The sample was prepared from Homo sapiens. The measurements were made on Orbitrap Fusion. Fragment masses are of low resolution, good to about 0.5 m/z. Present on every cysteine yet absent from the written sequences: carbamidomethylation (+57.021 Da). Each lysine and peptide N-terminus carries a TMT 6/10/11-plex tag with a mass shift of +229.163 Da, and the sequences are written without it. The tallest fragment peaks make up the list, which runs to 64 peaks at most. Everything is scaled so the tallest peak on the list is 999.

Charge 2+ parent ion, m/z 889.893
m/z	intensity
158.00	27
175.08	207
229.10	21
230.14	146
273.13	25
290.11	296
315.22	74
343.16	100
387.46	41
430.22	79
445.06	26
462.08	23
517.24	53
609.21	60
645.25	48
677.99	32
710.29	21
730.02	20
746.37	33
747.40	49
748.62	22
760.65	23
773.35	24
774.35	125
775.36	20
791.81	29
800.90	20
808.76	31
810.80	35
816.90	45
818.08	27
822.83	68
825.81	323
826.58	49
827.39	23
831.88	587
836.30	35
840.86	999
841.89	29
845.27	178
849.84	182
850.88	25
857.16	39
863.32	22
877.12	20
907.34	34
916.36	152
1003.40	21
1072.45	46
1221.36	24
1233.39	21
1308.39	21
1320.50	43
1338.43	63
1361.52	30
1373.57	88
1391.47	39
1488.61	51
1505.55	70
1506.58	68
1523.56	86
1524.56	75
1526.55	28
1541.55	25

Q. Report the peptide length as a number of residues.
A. The peptide is 14 residues long.

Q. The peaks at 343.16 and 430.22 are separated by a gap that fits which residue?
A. Peak-to-peak difference 87.06; matches serine (S), residue mass 87.03.

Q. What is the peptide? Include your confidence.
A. LSSQEAASS[Phospho]FGDDR, fairly high / LSSQEAAS[Phospho]SFGDDR, very low
Positional isomers that this scan does not fully resolve.

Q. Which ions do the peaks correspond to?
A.
m/z 158.00: y1-NH3+
m/z 175.08: y1+
m/z 273.13: y2-NH3+
m/z 290.11: y2+
m/z 315.22: a1+
m/z 343.16: b1+
m/z 430.22: b2+
m/z 445.06: y4-NH3+
m/z 462.08: y4+
m/z 517.24: b3+
m/z 609.21: y5+
m/z 645.25: b4+
m/z 746.37: a5+
m/z 774.35: b5+
m/z 775.36: b5+ isotope
m/z 836.30: y8-H3PO4+
m/z 840.86: precursor-H3PO4++
m/z 845.27: b6+ or y7-H2O+
m/z 863.32: y7+
m/z 907.34: y9-H3PO4+
m/z 916.36: b7+
m/z 1003.40: b8+
m/z 1072.45: b9-H3PO4+
m/z 1338.43: y13-H3PO4+
m/z 1391.47: b12-H3PO4+
m/z 1506.58: b13-H3PO4+